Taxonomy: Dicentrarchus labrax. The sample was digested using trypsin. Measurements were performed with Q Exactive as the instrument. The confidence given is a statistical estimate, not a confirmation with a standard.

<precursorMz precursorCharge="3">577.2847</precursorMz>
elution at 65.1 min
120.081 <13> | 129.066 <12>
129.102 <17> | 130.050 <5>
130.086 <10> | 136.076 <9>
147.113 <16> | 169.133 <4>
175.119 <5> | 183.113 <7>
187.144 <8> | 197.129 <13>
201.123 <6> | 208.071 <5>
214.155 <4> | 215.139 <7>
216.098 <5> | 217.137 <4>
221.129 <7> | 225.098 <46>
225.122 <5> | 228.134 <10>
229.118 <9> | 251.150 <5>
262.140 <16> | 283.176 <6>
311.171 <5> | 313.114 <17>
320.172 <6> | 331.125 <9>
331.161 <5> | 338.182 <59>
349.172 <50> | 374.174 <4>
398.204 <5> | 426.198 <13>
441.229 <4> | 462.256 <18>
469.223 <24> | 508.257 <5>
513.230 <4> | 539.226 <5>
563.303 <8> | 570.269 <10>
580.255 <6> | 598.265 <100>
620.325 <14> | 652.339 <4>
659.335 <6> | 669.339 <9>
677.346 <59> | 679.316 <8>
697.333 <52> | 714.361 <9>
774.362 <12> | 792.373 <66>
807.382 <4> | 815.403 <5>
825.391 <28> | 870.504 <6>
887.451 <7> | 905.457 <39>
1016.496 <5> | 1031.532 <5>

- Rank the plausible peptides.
    SHLMEVQLN(deam)GGTISDK, 99%

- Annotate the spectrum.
  y1-H2O at 129.102; y1-NH3 at 130.086; y1 at 147.113; internal IS-H2O at 183.113; internal TI-CO at 187.144; internal TI-H2O at 197.129; internal IS at 201.123; internal TI at 215.139; internal GGT at 216.098; b2 at 225.098; internal VQ at 228.134; internal EV at 229.118; internal HL at 251.150; y2 at 262.140; b3-H2O at 320.172; internal N(deam)GGT at 331.125; y3-H2O at 331.161; b3 at 338.182; y3 at 349.172; internal LME at 374.174; a4 at 441.229; y4 at 462.256; b4 at 469.223; y10-H2O^2 at 508.257; y5 at 563.303; a5 at 570.269; b5-H2O at 580.255; b5 at 598.265; y6 at 620.325; y7-H2O at 659.335; a6 at 669.339; y7 at 677.346; b6-H2O at 679.316; b6 at 697.333; y8-H2O at 774.362; y8 at 792.373; b7-H2O at 807.382; b7 at 825.391; y9-H2O at 887.451; y9 at 905.457; y10-NH3 at 1016.496

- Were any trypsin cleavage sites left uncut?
  Missed cleavages: none.

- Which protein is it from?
  Large ribosomal subunit protein uL3 (rpl3, A0A8C4I257), residues 183 to 198.